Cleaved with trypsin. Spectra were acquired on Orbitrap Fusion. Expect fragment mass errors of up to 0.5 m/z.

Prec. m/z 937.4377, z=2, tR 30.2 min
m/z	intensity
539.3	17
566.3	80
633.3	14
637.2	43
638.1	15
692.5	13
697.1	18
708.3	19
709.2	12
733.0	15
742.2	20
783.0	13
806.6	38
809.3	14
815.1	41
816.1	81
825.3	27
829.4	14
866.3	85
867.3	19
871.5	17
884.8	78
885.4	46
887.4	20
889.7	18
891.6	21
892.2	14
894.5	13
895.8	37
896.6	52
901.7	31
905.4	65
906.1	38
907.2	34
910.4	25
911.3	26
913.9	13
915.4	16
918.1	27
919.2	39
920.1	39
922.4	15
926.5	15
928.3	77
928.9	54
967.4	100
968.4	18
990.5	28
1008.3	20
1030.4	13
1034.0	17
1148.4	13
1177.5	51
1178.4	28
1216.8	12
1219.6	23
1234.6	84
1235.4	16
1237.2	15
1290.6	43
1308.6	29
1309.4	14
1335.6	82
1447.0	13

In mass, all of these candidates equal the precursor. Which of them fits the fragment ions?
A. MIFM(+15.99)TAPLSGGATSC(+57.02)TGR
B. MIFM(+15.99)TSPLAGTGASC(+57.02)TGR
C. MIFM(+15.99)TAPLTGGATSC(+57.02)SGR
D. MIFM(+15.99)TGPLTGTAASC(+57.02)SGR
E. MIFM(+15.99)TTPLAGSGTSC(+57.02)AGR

Answer: D

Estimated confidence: fairly confident
Marked peaks: 967.4 -> y_10, 866.3 -> y_9, 1234.6 -> y_13, 1335.6 -> y_14, 566.3 -> y_5, 928.3 -> p-H2O++, 1177.5 -> y_12, 637.2 -> y_6, 1290.6 -> b_13-H2O, 1308.6 -> b_13, 1178.4 -> y_12 M+1, 990.5 -> b_9-H2O, 1219.6 -> b_12-H2O, 1008.3 -> b_9, 708.3 -> y_7, 867.3 -> y_9 M+1, 968.4 -> y_10 M+1, 539.3 -> b_4, 1235.4 -> y_13 M+1, 638.1 -> y_6 M+1, 809.3 -> y_8